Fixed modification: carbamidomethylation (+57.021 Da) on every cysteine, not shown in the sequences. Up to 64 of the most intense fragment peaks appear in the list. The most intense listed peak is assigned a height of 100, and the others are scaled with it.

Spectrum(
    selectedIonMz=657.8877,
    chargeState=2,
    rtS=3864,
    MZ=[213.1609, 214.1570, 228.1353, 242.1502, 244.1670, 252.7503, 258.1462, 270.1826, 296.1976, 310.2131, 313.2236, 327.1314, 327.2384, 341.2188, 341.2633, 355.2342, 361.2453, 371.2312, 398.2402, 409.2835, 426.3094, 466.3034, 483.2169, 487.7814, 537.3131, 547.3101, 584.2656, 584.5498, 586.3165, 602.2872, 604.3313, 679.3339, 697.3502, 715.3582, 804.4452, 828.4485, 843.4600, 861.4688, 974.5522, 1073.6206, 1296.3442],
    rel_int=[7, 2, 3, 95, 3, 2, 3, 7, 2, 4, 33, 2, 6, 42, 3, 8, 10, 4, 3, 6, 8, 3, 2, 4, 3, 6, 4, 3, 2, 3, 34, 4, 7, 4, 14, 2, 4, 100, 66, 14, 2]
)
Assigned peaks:
mz,ion
213.1609,int. LV
214.1570,a3
242.1502,b3
258.1462,int. GK[Lactyl]
270.1826,int. GLV
313.2236,a4
341.2188,b4
361.2453,y3
371.2312,int. IGK[Lactyl]
487.7814,y9 2+
537.3131,y10 2+
547.3101,y5
586.3165,y6-H2O
604.3313,y6
804.4452,y7
843.4600,y8-H2O
861.4688,y8
974.5522,y9
1073.6206,y10
Top candidate: AGLVIGK[Lactyl]GGETIK
Probability correct: 90%
Calculated monoisotopic mass: 1313.7555 Da
Error: +4.1 ppm
Cleavages seen: 7 of 12
Order not shown by the fragments: A1-L3, G9-E10, T11-K13

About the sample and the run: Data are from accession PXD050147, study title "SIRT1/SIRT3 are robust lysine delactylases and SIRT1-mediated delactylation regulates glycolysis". organism=Homo sapiens. Sample details: strain: HepG2; material: cells; health: hepatoblastoma; genotype: wild type; extract: lysine lactylation peptide enrichment (pan anti-Kla). Enzyme: trypsin. Acquired on Q Exactive HF with HCD.